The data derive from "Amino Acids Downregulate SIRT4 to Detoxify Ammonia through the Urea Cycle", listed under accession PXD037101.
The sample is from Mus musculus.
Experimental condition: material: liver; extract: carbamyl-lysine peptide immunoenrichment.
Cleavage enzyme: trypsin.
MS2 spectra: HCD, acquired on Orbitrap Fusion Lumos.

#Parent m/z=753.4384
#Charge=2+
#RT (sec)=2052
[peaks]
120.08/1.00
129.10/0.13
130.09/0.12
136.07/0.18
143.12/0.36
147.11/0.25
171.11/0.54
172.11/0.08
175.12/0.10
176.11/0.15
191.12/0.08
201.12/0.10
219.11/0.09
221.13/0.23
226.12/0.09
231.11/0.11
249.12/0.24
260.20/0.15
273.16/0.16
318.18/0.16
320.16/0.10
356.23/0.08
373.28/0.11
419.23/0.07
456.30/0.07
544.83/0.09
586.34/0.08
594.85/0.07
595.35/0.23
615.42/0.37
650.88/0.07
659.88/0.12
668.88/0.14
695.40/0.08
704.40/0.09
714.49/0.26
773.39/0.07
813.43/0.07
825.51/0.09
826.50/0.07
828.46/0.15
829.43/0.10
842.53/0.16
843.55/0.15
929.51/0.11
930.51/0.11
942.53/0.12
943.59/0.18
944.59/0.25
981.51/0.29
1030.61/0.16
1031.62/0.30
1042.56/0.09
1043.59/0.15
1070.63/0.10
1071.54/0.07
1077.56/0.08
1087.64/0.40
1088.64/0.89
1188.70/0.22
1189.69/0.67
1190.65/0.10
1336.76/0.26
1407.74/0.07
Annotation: 147.11 [y1 +K] | 260.20 [y2 +I] | 373.28 [y3 +L] | 615.42 [y5 +GK(+57.02)] | 714.49 [y6 +V] | 842.53 [y7 +Q] | 943.59 [y8 +T] | 1030.61 [y9 +S] | 1087.64 [y10 +G] | 1188.70 [y11 +T] | 594.85 [y11++] | 171.11 [b2 +VA] | 318.18 [b3 +F] | 419.23 [b4 +T] | 129.10 [y1-H2O] | 130.09 [y1-NH3] | 825.51 [y7-NH3] | 1070.63 [y10-NH3] | 586.34 [y11-NH3++] | 659.88 [y12-NH3++] | 143.12 [a2] | 191.12 [int AF-CO] | 219.11 [int AF] | 221.13 [int FT-CO] | 231.11 [int FT-H2O] | 249.12 [int FT] | 320.16 [int AFT] | 120.08 [immonium F]
Proposed peptide: VAFTGSTQVGK(+57.02)LIK - fair